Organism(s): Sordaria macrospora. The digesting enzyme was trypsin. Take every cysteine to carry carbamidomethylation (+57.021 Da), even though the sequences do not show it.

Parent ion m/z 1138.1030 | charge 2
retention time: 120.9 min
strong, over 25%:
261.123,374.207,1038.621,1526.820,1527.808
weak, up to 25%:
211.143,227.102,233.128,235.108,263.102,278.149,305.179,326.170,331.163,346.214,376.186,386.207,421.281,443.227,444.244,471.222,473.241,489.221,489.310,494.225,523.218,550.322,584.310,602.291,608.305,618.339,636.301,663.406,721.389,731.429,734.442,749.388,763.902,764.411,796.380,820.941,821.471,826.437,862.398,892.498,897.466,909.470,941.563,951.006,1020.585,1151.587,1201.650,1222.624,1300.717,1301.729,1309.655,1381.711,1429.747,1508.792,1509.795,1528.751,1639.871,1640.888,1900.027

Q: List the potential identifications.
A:
- DFLPYLPEVM[+31.9898]PPLLELASAK [90%]

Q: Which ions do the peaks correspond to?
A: 1526.82 (y_14), 1038.62 (y_10), 374.21 (LPY internal), 1201.65 (y_11), 636.30 (b_5), 263.10 (b_2), 721.39 (a_6), 749.39 (b_6), 1301.73 (y_12 13C), 235.11 (a_2), 473.24 (b_4), 376.19 (b_3), 608.31 (a_5), 1900.03 (y_17), 1300.72 (y_12), 1640.89 (y_15 13C), 326.17 (PEV internal), 550.32 (PPLLE internal), 763.90 (y_14++), 1429.75 (y_13), 618.34 (y_6), 1509.80 (y_14-NH3), 1639.87 (y_15), 1508.79 (y_14-H2O), 663.41 (PPLLEL internal), 731.43 (y_7), 421.28 (PPLL internal), 305.18 (y_3), 941.56 (y_9), 489.31 (y_5)